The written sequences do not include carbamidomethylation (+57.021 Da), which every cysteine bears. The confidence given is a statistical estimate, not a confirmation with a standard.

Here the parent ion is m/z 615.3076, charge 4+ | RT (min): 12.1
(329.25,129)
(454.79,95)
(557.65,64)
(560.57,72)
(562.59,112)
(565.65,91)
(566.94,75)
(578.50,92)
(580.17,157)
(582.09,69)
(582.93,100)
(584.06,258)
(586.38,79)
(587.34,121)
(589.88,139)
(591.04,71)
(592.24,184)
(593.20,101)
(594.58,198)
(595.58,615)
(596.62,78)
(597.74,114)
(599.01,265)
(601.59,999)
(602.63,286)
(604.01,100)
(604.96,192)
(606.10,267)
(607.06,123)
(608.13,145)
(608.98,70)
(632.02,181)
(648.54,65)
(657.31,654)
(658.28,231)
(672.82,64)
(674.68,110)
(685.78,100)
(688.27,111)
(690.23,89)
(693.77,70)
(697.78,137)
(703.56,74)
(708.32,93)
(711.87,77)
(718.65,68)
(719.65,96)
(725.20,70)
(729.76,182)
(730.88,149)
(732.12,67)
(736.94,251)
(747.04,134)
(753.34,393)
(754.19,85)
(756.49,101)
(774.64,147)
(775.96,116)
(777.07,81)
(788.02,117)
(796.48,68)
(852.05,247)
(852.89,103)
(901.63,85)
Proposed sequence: HLEQRDEPQEPTNKVPEQQR [almost certain, 99%]
Chemical formula: C102H164N34O37
Precursor mass error: +0.7 ppm
Share of listed intensity explained: 28%
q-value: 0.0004
Organism: Equus caballus
Order taken from the database: H1-E7, P8-E10, P11-N13, P16-R20
Ion assignments: b15^3 at 601.59, y5 at 657.31, b14^2 at 852.05, y5 13C at 658.28, b10^2 at 632.02, b13^2 at 788.02, y13^2 at 775.96, y6 at 756.49, b7^2 at 454.79, b15^2 at 901.63

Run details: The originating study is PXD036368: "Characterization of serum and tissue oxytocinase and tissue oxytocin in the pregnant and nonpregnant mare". The sample was obtained from Equus caballus. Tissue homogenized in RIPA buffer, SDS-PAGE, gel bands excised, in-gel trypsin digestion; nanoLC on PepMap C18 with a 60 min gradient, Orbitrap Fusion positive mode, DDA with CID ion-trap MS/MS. Digestion enzyme: trypsin. Instrument = Orbitrap Fusion. The fragment scans are low resolution (about ±0.5 m/z).